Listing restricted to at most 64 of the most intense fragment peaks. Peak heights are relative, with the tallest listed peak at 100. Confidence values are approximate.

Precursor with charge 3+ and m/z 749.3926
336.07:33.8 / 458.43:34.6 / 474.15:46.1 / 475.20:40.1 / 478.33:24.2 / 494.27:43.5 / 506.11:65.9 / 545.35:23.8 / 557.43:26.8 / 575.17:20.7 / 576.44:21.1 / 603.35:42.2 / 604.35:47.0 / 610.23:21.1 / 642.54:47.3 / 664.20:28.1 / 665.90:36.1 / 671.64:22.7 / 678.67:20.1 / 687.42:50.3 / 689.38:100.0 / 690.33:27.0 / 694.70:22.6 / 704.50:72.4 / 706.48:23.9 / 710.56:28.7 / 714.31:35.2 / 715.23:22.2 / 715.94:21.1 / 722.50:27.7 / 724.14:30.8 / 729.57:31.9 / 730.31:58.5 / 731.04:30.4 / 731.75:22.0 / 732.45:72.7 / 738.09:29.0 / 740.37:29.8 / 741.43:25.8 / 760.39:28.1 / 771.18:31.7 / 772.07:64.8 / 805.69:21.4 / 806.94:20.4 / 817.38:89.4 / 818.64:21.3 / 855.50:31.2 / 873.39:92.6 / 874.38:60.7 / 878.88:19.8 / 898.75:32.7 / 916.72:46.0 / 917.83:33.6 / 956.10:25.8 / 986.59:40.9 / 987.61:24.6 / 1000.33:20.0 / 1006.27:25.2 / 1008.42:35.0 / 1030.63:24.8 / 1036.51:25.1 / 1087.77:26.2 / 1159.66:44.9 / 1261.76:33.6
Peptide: AM[Oxidation]LEDIAILTGGEVITEELGR
Chance of being right: 0.99
Modified residues: oxidation on M2 | Elemental formula: C96H164N24O35S | Monoisotopic mass: 2245.1512 Da | Precursor mass error: +2.1 ppm | Backbone bonds with an ion: 13 of 20
Annotated peaks: 474.15: y4, 576.44: b5, 603.35: y5, 665.90: b13(2+), 687.42: y13(2+), 689.38: b6, 690.33: b6 M+1, 704.50: y6, 706.48: b14-H2O(2+), 760.39: b7, 772.07: b15(2+), 817.38: y7, 873.39: b8, 874.38: b8 M+1, 916.72: y8, 917.83: y8 M+1, 986.59: b9, 987.61: b9 M+1, 1008.42: b19(2+), 1036.51: b20(2+), 1087.77: b10, 1159.66: y11

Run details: Cleaved with trypsin. The peptide ions were fragmented by CID. Fragment tolerance: 0.5 m/z.